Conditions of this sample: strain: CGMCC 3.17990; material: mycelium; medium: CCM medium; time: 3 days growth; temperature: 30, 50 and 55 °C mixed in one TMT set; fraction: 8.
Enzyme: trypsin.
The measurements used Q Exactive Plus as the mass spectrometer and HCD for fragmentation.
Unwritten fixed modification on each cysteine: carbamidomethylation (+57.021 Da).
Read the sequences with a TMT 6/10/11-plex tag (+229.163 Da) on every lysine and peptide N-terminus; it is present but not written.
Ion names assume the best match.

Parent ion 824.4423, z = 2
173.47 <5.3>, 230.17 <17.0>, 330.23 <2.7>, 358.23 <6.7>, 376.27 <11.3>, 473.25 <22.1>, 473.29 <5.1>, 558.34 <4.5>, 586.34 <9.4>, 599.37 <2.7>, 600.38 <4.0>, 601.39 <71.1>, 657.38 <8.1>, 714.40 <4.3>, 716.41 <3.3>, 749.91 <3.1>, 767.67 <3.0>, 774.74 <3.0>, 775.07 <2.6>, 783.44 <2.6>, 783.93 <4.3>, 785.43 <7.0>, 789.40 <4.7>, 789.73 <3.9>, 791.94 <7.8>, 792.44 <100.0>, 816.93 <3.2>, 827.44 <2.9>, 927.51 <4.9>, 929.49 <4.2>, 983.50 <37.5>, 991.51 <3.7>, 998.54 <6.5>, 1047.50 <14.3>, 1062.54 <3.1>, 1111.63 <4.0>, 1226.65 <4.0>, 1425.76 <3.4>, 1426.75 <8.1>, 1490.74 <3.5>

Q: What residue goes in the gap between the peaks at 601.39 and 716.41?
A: Gap: 115.02 | Match: aspartate (D) | Residue mass: 115.03

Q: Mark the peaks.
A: 376.27 [y1 +K] | 601.39 [y3 +PQ] | 716.41 [y4 +D] | 991.51 [y7 +GAM(ox)] | 1062.54 [y8 +A] | 358.23 [b1 +Q] | 473.25 [b2 +D] | 586.34 [b3 +I] | 657.38 [b4 +A] | 714.40 [b5 +G] | 785.43 [b6 +A] | 1047.50 [b8 +M(ox)D] | 927.51 [y7-CH4SO] | 998.54 [y8-CH4SO] | 1111.63 [y9-CH4SO] | 983.50 [b8-CH4SO] | 330.23 [a1] | 558.34 [a3] | 792.44 [p-CH4SO(2+)] | 230.17 [cleaved tag]

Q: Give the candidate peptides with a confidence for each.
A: QDIAGAM(ox)DPQK, probability 99%

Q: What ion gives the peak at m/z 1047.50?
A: The peak at m/z 1047.50 is b8: the first 8 residues (QDIAGAMD), charge 1+.

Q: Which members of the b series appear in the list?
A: b1, b2, b3, b4, b5, b6 and b8.